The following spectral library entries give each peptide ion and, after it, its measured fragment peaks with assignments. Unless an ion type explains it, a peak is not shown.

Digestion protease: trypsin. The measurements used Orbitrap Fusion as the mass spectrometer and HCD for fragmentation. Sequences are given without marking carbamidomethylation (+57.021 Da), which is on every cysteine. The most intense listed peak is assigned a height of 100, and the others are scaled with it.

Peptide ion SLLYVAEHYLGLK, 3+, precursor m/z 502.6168
129.102	4	y(1)-H2O+
130.086	5	y(1)-NH3+
136.076	27	imm Y
147.113	7	y(1)+
173.128	100	a(2)+
201.123	21	b(2)+
235.144	25	internal YV-CO
249.160	31	internal LY-CO
263.139	9	internal YV
277.155	22	internal LY
314.207	3	b(3)+
317.218	6	y(3)+
334.176	3	internal YVA
338.146	2	internal AEH
365.716	4	y(6)++
376.223	4	internal LYV
430.302	5	y(4)+
465.756	10	y(8)++
515.290	15	y(9)++
593.366	7	y(5)+
596.822	16	y(10)++
653.364	9	y(11)++
730.424	12	y(6)+
859.466	10	y(7)+
930.503	33	y(8)+
1029.571	17	y(9)+
1192.634	5	y(10)+
Probability correct: 99%

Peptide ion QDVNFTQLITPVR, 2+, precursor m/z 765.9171
175.118	33	y(1)+
214.118	13	internal VN
215.138	16	internal IT
216.097	18	a(2)+
226.081	30	b(2)-H2O+
227.066	14	b(2)-NH3+
244.092	53	b(2)+
325.150	14	b(3)-H2O+
326.134	14	b(3)-NH3+
343.161	32	b(3)+
354.213	13	y(3)-NH3+
371.239	71	y(3)+
440.177	18	b(4)-NH3+
472.287	85	y(4)+
585.370	48	y(5)+
587.245	21	b(5)-NH3+
698.455	47	y(6)+
756.911	29	parent-H2O++
826.512	58	y(7)+
927.560	100	y(8)+
1074.628	50	y(9)+
1188.670	73	y(10)+
1287.738	25	y(11)+
Probability correct: 99%